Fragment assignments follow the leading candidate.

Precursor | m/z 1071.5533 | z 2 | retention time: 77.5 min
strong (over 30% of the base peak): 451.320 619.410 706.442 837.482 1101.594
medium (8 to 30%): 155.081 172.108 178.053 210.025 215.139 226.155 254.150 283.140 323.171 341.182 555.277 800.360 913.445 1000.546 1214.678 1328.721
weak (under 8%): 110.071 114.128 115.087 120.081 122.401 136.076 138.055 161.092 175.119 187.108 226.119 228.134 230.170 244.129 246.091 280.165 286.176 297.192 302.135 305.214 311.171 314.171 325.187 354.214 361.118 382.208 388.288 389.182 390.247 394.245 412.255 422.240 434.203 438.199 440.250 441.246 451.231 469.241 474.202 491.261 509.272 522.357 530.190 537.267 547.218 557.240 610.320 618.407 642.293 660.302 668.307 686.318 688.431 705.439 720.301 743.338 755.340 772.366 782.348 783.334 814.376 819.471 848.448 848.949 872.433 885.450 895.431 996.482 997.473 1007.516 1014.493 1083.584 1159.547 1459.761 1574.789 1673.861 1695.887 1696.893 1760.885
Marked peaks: 619.410 [y3], 706.442 [y4], 1101.594 [y7], 837.482 [y5], 451.320 [y1], 1000.546 [y6], 555.277 [internal PGVSVD], 155.081 [internal PG], 254.150 [internal PGV], 341.182 [internal PGVS], 215.139 [internal IT], 1214.678 [y8], 1328.721 [y9], 283.140 [b4], 354.214 [a5], 1574.789 [y11], 382.208 [b5], 522.357 [y2], 305.214 [whole tag], 1459.761 [y10], 440.250 [internal PGVSV], 302.135 [internal SVD], 361.118 [internal DMN], 1083.584 [y7-H2O], 688.431 [y4-H2O], 451.231 [b6-H2O], 226.119 [b3], 187.108 [internal VS], 819.471 [y5-H2O], 136.076 [imm(Y)], 469.241 [b6], 1007.516 [y16²⁺], 474.202 [internal DMNI], 286.176 [internal VSV], 228.134 [internal NI], 1760.885 [y13], 872.433 [y13-NH3²⁺], 441.246 [a6], 246.091 [internal MN], 814.376 [b9], 244.129 [internal GVS], 1673.861 [y12], 325.187 [internal APGV]
Shortlist:
#1 GAPGVSVDMNITYMSPAK[TMTpro] (high, 99%)
Elemental formula: C87[13C]7H153N21[15N]2O29S2
Explained intensity: 70%
Bonds covered: 16 of 17
Species: Mus musculus
Precursor neutral mass: 2141.092 Da
Stretches of unproven order: G1-A2

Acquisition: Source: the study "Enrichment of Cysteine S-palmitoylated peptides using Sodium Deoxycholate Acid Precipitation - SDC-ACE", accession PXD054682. Organisms in this study: Acyrthosiphon pisum and Mus musculus. Conditions of this sample: material: tissue membrane protein fraction (pooled TMT mix of six tissues); tmt channels: kidney, heart, brain, liver, brown adipose tissue, white adipose tissue (2 replicates each), tissue mixture; extract: SDC-ACE enriched de-palmitoylated peptides; method: TMTpro labelling, high pH RP fractionation, Orbitrap Exploris 480, HCD; fraction: high pH fraction 04. Peptides were generated by digestion with trypsin. Spectra were acquired by HCD fragmentation.